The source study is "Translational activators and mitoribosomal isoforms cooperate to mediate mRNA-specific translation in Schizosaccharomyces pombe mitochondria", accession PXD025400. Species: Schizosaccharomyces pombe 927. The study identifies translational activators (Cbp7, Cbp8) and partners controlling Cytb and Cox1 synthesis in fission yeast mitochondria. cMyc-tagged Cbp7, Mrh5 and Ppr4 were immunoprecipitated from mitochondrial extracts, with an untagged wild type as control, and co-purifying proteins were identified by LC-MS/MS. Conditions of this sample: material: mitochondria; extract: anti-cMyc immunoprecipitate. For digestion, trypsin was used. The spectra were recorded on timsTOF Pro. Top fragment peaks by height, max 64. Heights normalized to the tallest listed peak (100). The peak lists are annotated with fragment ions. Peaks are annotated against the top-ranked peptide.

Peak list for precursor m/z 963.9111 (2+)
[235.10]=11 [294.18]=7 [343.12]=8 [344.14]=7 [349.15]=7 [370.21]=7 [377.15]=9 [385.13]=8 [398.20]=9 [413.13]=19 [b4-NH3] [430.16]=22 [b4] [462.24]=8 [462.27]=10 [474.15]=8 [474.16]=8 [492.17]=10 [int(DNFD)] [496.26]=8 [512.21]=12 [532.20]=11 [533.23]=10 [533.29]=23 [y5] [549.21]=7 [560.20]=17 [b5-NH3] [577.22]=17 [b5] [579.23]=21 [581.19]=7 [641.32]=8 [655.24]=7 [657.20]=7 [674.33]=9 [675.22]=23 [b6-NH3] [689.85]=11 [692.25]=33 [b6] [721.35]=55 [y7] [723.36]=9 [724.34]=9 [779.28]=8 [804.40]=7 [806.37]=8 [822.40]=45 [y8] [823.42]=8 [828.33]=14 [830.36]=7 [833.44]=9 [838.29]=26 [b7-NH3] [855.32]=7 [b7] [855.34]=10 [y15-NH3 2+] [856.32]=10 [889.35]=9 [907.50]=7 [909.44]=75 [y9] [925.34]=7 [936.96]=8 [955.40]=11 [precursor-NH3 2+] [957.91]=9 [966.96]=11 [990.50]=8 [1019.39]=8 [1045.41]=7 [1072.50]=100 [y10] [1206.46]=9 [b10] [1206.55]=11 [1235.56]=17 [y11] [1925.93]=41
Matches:
1) AEDNFDYYSTGMADLSK | 0.99
Mods: none; Monoisotopic mass: 1925.7989 Da; Precursor error: +4.5 ppm; Share of listed intensity explained: 54%; Cleavages seen: 8 of 16; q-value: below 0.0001; Protein match: Uncharacterized J domain-containing protein C4G9.19 (SPAC4G9.19, Q10247); Position in protein: 211-227; Taxon: Schizosaccharomyces pombe